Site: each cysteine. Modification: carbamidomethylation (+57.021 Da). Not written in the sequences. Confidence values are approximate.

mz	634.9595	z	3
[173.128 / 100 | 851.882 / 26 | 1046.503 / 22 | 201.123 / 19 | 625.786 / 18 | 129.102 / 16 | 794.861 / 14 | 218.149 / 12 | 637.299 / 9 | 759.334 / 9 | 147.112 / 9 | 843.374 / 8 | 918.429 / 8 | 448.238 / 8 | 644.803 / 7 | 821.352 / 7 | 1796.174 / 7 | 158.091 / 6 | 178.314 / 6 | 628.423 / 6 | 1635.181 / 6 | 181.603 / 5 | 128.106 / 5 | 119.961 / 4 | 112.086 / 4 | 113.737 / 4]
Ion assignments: 147.112: y1 +K, 218.149: y2 +A, 448.238: y4 +TE, 821.352: y7 +EED, 1046.503: y9 +PK, 644.803: y11²⁺ +NQ, 759.334: y13²⁺ +ND, 794.861: y14²⁺ +A, 851.882: y15²⁺ +N, 201.123: b2 +TV, 843.374: b15²⁺, 129.102: y1-H2O, 173.128: a2
Proposed sequence: TVNANDNQPKEEDTEAK - 99%
Modifications: none | Formula: C76H123N23O34 | Calculated mass: 1901.8603 Da | Precursor mass error: -1.9 ppm | Intensity explained: 74% | Source protein: Small ribosomal subunit protein bS16m/bS16c (RPS16-2, Q9LTS6) | Species: Arabidopsis thaliana | Neutral mass: 1901.857 Da

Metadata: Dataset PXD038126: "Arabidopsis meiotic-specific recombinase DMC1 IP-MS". The sample is from Arabidopsis thaliana. Proteins were proteolysed with trypsin. Spectra were recorded on Orbitrap Fusion Lumos using HCD fragmentation.